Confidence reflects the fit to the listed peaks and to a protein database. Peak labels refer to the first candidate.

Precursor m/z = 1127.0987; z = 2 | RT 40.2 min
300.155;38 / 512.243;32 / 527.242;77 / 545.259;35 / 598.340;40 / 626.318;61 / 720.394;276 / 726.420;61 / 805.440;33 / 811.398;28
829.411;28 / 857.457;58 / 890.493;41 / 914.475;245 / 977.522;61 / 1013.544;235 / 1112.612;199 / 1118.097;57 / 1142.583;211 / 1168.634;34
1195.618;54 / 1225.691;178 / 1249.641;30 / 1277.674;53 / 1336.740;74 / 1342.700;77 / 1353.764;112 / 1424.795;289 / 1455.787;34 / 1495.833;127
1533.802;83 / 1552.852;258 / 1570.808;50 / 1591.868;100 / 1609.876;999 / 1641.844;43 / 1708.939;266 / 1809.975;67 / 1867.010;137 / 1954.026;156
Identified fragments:
  720.39 y6
  857.46 y7
  914.48 y8
  1013.54 y9
  1112.61 y10
  1225.69 y11
  1353.76 y12
  1424.80 y13
  1495.83 y14
  1552.85 y15
  1609.88 y16
  805.44 y16^2
  1708.94 y17
  1809.98 y18
  1867.01 y19
  1954.03 y20
  977.52 y20^2
  300.16 b3
  545.26 b6
  829.41 b10
  1533.80 b17
  1336.74 y12-NH3
  1591.87 y16-H2O
  527.24 b6-H2O
  626.32 b7-H2O
  811.40 b10-H2O
  1118.10 p-H2O^2
Sequence: DLASGTVGGAAQLVVGHPFDTIK (near certain, 99%)
Formula: C100H161N27O32
Mass error: +1.2 ppm
Intensity explained: 85%
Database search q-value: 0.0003
Residues whose order the peaks leave open: D1-A3, P18-K23

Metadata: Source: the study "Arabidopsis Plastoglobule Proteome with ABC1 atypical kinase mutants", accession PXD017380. Sample source (organism): Arabidopsis thaliana. Experimental condition: strain: Col-0; time: 2.5 weeks growth; medium: soil, 16 hour photoperiod. Cleavage enzyme: trypsin. These spectra were measured on Q Exactive.